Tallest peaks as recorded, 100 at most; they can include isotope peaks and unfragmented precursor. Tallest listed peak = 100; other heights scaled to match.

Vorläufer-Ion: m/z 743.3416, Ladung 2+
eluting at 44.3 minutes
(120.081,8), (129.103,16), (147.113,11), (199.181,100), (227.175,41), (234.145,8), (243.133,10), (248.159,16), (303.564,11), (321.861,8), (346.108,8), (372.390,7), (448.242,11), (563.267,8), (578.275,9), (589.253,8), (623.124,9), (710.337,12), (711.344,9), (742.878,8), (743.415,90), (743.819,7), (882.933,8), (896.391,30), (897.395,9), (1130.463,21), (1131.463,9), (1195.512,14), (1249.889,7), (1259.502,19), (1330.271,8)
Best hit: LIESM(ox)GEFDAETK 99%
Calculated mass: 1484.6705 Da; Error: -1.2 ppm; Explained intensity: 64%; Cleavages seen: 8 of 12; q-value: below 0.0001; From protein: 2-amino-3-carboxymuconate-6-semialdehyde decarboxylase (ACMSD, Q0II68); Residues: 304-316; Order not shown by the fragments: S4-M5, G6-E7, A10-E11
Annotated peaks:
| m/z | ion |
|---|---|
| 147.113 | y1 |
| 248.159 | y2 |
| 448.242 | y4 |
| 563.267 | y5 |
| 710.337 | y6 |
| 896.391 | y8 |
| 1130.463 | y10 |
| 1259.502 | y11 |
| 227.175 | b2 |
| 129.103 | y1-H2O |
| 1195.512 | y11-CH4SO |
| 199.181 | a2 |
| 711.344 | precursor-CH4SO 2+ |
| 243.133 | int IE |
| 120.081 | imm F |
| 897.395 | y8 isotope |
| 1131.463 | y10 isotope |

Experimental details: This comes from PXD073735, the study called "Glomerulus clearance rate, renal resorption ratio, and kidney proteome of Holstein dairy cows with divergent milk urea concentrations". Sample species: Bos taurus. Sample details: strain: German Holstein; material: kidney cortex and medulla; medium: total mixed ration, 15% crude protein. Proteolytic enzyme: trypsin. These spectra were measured on Q Exactive HF.